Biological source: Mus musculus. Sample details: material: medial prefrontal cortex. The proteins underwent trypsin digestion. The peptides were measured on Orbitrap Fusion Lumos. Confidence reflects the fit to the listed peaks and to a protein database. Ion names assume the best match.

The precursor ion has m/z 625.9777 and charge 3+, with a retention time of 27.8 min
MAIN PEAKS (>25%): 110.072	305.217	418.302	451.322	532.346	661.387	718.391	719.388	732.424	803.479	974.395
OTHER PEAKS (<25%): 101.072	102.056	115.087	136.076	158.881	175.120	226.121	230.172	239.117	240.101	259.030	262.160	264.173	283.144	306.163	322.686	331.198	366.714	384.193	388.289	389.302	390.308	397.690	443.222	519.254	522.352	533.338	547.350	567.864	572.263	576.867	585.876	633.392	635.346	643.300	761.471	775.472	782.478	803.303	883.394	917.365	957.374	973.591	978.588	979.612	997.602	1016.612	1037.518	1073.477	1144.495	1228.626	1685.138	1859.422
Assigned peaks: {"175.120": "y1", "306.163": "y2", "443.222": "y3", "572.263": "y4", "643.300": "y5", "917.365": "y7", "974.395": "y8", "1073.477": "y9", "1144.495": "y10", "418.302": "b1", "532.346": "b2", "661.387": "b3", "732.424": "b4", "957.374": "y8-17", "390.308": "a1", "633.392": "a3", "102.056": "Imm-E", "110.072": "Imm-H", "305.217": "whole tag"}
Candidates, best first:
1. [+304.2071]-LNEAAVGNC[+57.0215]AEHMR - 99%
Modified residues: a TMTpro tag on the N-terminus and carbamidomethylation on C9 | Chemical formula: C70[13C]7H127N23[15N]2O25S2 | Calculated monoisotopic mass: 1874.9052 Da | Precursor error: +3.2 ppm | Bond coverage: 12 of 13 | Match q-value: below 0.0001 | Observed mass: 1874.911 Da | Order taken from the database: N8-C9